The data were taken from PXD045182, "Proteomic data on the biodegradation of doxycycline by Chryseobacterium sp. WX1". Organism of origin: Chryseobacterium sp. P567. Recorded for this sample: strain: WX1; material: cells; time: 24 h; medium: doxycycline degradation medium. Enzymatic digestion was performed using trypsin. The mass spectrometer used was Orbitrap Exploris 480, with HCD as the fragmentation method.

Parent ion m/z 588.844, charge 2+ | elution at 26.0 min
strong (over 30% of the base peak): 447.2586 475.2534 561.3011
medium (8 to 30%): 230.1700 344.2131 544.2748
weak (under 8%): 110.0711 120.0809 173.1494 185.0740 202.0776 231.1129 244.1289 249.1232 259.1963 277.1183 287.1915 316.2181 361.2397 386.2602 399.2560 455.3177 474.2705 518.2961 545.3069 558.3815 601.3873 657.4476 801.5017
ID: EFVSIK[TMT6plex]PQ
Assignment confidence: 60%
Alternatives: none
Precursor neutral mass: 1175.673 Da
What each peak is: 244.1289 y2; 601.3873 y3; 801.5017 y5; 277.1183 b2; 249.1232 a2; 120.0809 immonium F; 230.1700 whole tag